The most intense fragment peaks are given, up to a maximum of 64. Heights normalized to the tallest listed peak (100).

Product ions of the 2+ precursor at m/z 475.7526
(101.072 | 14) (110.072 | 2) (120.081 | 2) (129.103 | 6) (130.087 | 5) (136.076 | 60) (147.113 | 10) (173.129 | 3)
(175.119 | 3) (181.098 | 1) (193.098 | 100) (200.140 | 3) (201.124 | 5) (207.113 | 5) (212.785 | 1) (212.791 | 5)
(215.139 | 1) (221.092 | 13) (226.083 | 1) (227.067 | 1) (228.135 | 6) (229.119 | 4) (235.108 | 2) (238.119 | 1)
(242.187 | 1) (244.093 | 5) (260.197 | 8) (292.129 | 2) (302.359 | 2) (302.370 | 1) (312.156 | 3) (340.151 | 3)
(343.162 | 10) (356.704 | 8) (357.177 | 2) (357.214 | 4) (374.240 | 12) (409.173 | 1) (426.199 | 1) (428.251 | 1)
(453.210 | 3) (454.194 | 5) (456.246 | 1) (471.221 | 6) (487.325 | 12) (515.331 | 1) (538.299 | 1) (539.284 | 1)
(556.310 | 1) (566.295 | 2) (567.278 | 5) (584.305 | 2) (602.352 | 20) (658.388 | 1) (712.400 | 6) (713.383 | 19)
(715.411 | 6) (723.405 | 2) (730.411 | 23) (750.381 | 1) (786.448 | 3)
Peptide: GYQDINIK [firm, 99%]
PTMs: none
Calculated monoisotopic mass: 949.4869 Da
Neutral mass: 949.491 Da
Specificity: one end was not made by the enzyme
Order not fixed by the main ion series: G1-Y2
Annotation: immonium Q = 101.072 | y1-H2O = 129.103 | y1-NH3 = 130.087 | immonium Y = 136.076 | y1 = 147.113 | a2 = 193.098 | int(IN-CO) = 200.140 | int(DI-CO) = 201.124 | b2 = 221.092 | int(IN) = 228.135 | int(DI) = 229.119 | y2-H2O = 242.187 | int(QD) = 244.093 | y2 = 260.197 | int(YQ) = 292.129 | int(DIN) = 343.162 | y6-H2O^2 = 356.704 | int(QDI) = 357.177 | y3-NH3 = 357.214 | y3 = 374.240 | int(DINI) = 456.246 | int(QDIN) = 471.221 | y4 = 487.325 | y5 = 602.352 | y6-H2O = 712.400 | y6-NH3 = 713.383 | y6 = 730.411

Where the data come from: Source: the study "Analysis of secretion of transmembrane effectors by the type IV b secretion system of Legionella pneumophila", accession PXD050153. Sample from Legionella pneumophila. Proteolysis: trypsin. Spectra from Q Exactive, fragmentation method HCD.